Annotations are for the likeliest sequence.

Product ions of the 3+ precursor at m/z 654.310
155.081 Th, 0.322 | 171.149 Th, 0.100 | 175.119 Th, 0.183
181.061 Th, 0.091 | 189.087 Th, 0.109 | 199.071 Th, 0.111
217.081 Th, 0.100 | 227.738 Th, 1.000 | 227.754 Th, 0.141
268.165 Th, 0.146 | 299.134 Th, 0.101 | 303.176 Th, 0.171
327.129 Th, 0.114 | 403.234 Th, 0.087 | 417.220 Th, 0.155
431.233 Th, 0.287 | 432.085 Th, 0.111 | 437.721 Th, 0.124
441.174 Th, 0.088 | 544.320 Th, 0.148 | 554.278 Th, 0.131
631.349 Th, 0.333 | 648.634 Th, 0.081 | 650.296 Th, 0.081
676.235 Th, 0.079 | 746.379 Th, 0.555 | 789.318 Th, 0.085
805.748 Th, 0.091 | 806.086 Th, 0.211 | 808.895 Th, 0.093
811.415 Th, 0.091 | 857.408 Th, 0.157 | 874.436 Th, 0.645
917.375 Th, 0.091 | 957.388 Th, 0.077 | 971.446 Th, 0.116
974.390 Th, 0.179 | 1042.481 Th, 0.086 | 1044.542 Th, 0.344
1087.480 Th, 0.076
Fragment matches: 175.119 = y1 +R, 303.176 = y2 +Q, 431.233 = y3 +Q, 544.320 = y4 +L, 631.349 = y5 +S, 746.379 = y6 +D, 874.436 = y7 +Q, 437.721 = y7²⁺, 1044.542 = y9 +GL, 808.895 = y15²⁺, 217.081 = b2 +ES, 676.235 = b8, 789.318 = b9 +L, 917.375 = b10 +Q, 974.390 = b11 +G, 1087.480 = b12 +L, 857.408 = y7-NH3, 199.071 = b2-H2O, 327.129 = b4-H2O, 441.174 = b6-H2O, 189.087 = a2, 648.634 = parent-NH3³⁺
Peptide: ESGAGGGC(cam)LQGLQDSLQQR
Probability: 0.99
PTMs: carbamidomethylation on C8 | Calculated monoisotopic mass: 1959.9069 Da | Bond coverage: 13 of 18 | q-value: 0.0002 | Measured neutral mass: 1959.908 Da

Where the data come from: Proteins were proteolysed with trypsin. Ion dissociation was performed by HCD.